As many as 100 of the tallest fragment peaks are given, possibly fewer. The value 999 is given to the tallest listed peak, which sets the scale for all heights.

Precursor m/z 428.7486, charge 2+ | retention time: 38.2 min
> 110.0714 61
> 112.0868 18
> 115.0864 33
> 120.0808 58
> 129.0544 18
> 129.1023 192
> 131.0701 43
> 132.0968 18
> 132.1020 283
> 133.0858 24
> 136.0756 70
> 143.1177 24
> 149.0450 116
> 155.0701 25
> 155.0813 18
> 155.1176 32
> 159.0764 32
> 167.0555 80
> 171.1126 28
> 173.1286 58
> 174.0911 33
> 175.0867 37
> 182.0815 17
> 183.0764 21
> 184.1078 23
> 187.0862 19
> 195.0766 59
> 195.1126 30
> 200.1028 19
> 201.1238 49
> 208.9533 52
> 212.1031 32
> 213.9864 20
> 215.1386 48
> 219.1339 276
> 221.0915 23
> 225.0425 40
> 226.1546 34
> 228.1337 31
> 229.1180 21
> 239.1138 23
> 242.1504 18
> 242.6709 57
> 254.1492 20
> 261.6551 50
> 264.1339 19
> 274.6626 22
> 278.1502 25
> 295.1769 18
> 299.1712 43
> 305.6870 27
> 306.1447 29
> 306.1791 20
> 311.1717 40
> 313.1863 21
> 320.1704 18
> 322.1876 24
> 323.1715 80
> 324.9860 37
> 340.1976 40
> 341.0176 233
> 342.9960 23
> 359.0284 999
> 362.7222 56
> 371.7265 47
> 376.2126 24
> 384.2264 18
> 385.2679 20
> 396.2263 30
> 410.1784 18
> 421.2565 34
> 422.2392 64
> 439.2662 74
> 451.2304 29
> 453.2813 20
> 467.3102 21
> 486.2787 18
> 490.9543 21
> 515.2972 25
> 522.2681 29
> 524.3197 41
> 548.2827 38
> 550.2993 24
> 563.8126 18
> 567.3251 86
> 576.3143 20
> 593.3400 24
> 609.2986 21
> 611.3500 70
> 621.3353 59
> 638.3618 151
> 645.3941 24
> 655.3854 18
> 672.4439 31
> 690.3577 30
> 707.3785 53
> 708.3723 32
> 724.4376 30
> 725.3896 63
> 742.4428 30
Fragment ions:
y1: 132.10
y2: 219.13
b6: 638.36
b5: 567.33
b3-NH3: 323.17
b4: 439.27
PKVQAS internal: 611.35
b4-NH3: 422.24
b7: 725.39
b6-NH3: 621.34
b2-NH3: 195.08
y7-H2O^2+: 362.72
b7-H2O: 707.38
y2-H2O: 201.12
y7^2+: 371.73
VQA internal: 299.17
PKVQA internal: 524.32
b3: 340.20
b6-NH3^2+: 311.17
b4-H2O: 421.26
b7-NH3: 708.37
b2: 212.10
y7-H2O: 724.44
y7: 742.44
b3-H2O: 322.19
y6: 645.39
b5-NH3: 550.30
a2: 184.11
PKVQ internal: 453.28
First choice: NPKVQASL
Est. probability: 99%
Monoisotopic mass: 855.4814 Da
Mass error: +1.4 ppm
Bond coverage: 7 of 7
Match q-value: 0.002
Measured neutral mass: 855.483 Da

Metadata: The biological material was derived from Homo sapiens. Prep note: protease digestion skipped. The spectra come from Orbitrap Fusion Lumos, and fragmentation was by HCD.